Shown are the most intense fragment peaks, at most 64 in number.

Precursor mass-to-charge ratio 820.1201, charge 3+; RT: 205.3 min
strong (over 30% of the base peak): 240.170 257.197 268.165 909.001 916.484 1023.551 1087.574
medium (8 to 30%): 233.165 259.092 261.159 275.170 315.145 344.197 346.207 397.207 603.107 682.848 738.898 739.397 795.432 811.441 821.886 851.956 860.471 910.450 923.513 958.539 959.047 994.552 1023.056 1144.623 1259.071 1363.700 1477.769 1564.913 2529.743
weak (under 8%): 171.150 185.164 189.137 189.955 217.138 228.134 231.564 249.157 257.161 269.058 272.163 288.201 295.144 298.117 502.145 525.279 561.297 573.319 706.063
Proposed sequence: (+43.01)-KLEEVVQILGDKFPC(+57.02)TLVAQK
Estimated probability: 0.99
Modified residues: carbamylation on the N-terminus and carbamidomethylation on C15
Formula: C110H184N28O33S
Mass error: +3.4 ppm
Explained intensity: 52%
From protein: Inosine triphosphate pyrophosphatase (ITPA, Q9BY32)
Organism: Homo sapiens
Precursor neutral mass: 2457.338 Da
Identified fragments:
275.17  y2
346.21  y3
916.48  y8
1363.70  y12
738.90  y13^2+
795.43  y14^2+
909.00  y16^2+
958.54  y17^2+
1023.06  y18^2+
1087.57  y19^2+
257.16  y2-H2O
268.17  b2-NH3
397.21  b3-NH3
811.44  b14-H2O^2+
257.20  a2
228.13  internal VQ
259.09  internal EE
739.40  y13^2+ isotope
959.05  y17^2+ isotope
1023.55  y18^2+ isotope

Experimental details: This sample is of Homo sapiens origin. Sample details: strain: LoVo. enzyme=trypsin. The spectra were recorded with HCD fragmentation.